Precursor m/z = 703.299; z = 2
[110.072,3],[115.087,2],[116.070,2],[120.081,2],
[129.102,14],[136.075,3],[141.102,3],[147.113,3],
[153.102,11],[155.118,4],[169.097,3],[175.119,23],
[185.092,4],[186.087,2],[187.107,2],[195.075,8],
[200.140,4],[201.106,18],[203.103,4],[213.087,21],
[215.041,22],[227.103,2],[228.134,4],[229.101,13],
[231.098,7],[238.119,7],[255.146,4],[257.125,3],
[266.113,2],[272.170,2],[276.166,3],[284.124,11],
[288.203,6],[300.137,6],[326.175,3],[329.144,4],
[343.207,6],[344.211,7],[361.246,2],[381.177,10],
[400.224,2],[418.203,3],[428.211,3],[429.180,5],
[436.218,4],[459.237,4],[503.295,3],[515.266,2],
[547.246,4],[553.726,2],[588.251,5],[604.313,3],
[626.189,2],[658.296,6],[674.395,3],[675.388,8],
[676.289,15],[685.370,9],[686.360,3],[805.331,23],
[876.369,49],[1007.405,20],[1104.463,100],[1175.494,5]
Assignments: y1+ +R 175.119, y3+ +NE 418.203, y4+ +E 547.246, y5+ +E 676.289, y6+ +E 805.331, y7+ +A 876.369, y8+ +M 1007.405, y9+ +P 1104.463, y10+ +A 1175.494, y10++ 588.251, b2+ +ET 231.098, b2-H2O+ 213.087, b3-H2O+ 284.124, b4-H2O+ 381.177, a2+ 203.103, int AP-CO 141.102, int AP 169.097, int PM-CO 201.106, int PM 229.101, int APM 300.137, int PMAE 429.180
Call: ETAPMAEEENER [high, 99%]
Mods: none
Theoretical neutral mass: 1404.5827 Da
Matched intensity: 64%
Cleavages seen: 9 of 11
Protein: DWNN domain-containing protein (LOC100823388, A0A0Q3M8R3)
Residues: 810-821
Species: Brachypodium distachyon
Order not shown by the fragments: E1-T2, N10-E11

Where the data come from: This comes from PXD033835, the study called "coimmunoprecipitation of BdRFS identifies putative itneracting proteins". In terms of species, the sample is from Brachypodium distachyon. Recorded for this sample: material: leaf; health: healthy; extract: co-immunoprecipitation eluate, in-gel trypsin digest. Digestion was done with trypsin. The measurements were made on Q Exactive HF. These are deconvoluted peaks, so an ion of higher charge, the precursor included, can appear at its 1+ m/z.